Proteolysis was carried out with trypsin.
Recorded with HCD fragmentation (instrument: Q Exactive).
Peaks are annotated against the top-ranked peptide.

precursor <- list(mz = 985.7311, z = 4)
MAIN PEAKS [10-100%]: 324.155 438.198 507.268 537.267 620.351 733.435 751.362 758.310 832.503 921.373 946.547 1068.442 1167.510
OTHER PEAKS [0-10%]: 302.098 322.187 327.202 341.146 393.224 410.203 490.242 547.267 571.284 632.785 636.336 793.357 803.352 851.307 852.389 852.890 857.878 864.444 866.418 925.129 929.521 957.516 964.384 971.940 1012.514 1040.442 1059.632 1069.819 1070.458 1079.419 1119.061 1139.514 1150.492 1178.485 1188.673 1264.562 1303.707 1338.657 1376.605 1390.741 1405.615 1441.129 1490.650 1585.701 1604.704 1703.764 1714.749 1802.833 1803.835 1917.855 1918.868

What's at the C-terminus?
It is arginine (R).

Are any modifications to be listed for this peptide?
Yes: oxidation on M21.

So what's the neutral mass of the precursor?
That works out to 3938.895 Da: (m/z − 1.00728) × 4.

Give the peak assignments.
322.19: y2
393.22: y3
507.27: y4
620.35: y5
733.44: y6
832.50: y7
946.55: y8
1059.63: y9
1188.67: y10
1303.71: y11
1390.74: y12
1119.06: y19^2
1338.66: y23^2
925.13: y24^3
302.10: b3
758.31: b7
921.37: b8
1068.44: b9
1167.51: b10
1264.56: b11
632.79: b11^2
1490.65: b13
1604.70: b14
1703.76: b15
852.39: b15^2
1802.83: b16
1917.86: b17
1376.61: b24^2
1441.13: b25^2
1069.82: b28^3
490.24: y4-NH3
929.52: y8-NH3
1040.44: a9
1139.51: a10
324.16: internal-PPE
327.20: internal-INV
341.15: internal-PEN
438.20: internal-PPEN
537.27: internal-PPENV
547.27: internal-VHYF
636.34: internal-PPENVV
852.89: b15^2 isotope
1803.84: b16 isotope
1918.87: b17 isotope

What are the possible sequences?
DADYGVHYFVPPENVVDLKEM[Oxidation]DSDEINVLINAFR - 99%

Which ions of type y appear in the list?
y2, y3, y4, y5, y6, y7, y8, y9, y10, y11, y12, y19, y23 and y24.

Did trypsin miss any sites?
1 skipped, after K19.

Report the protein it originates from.
AAA domain-containing protein (Cthe_3191, A3DKA7, Acetivibrio thermocellus), residues 242 to 275.